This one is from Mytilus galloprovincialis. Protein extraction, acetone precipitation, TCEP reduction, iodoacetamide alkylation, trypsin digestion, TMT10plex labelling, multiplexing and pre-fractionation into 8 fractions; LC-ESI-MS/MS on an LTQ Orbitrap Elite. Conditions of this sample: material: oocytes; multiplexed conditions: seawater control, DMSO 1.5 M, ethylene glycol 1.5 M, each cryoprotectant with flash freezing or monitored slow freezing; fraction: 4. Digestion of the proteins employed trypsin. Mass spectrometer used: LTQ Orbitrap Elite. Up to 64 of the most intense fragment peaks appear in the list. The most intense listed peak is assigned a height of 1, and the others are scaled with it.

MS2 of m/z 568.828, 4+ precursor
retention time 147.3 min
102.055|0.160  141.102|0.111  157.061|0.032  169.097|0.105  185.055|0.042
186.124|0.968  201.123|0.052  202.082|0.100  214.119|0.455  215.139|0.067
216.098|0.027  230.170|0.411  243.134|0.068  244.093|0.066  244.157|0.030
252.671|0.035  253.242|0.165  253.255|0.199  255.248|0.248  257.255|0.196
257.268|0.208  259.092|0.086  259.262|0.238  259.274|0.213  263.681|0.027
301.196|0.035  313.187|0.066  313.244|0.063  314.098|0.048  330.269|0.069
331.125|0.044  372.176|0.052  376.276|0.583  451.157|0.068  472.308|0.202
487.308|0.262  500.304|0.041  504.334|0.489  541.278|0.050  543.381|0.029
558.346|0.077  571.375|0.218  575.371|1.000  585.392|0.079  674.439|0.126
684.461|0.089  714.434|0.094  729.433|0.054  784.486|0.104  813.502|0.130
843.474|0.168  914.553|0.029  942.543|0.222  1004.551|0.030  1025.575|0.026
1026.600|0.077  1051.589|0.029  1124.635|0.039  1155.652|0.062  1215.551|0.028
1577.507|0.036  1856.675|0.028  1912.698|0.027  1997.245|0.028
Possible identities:
- NVVNK[TMT6plex]LEEISNEVAQK[TMT6plex] (prob. 0.99)
Theoretical neutral mass: 2271.2840 Da; Backbone bonds with an ion: 9 of 15; From protein: Vitellogenin (MGAL_10B083961, A0A8B6F3S5); Residues: 1673-1688; Precursor neutral mass: 2271.283 Da; Residues the ladder does not order: N1-V2, N4-K5, L6-E8, S10-E12
Identified fragments: 376.276 = y1, 504.334 = y2, 252.671 = y2^2+, 575.371 = y3, 674.439 = y4, 1004.551 = y7, 214.119 = b2, 313.187 = b3, 784.486 = b5, 1155.652 = b8, 487.308 = y2-NH3, 244.157 = y2-NH3^2+, 558.346 = y3-NH3, 186.124 = a2, 201.123 = int. IS, 202.082 = int. SN, 215.139 = int. LE-CO, 216.098 = int. NE-CO, 243.134 = int. LE, 244.093 = int. NE, 259.092 = int. EE, 331.125 = int. SNE, 372.176 = int. LEE, 472.308 = int. NK[TMT6plex], 571.375 = int. VNK[TMT6plex], 585.392 = int. NK[TMT6plex]L, 684.461 = int. VNK[TMT6plex]L, 714.434 = int. NK[TMT6plex]LE, 729.433 = int. K[TMT6plex]LEE, 102.055 = imm(E), 230.170 = cleaved tag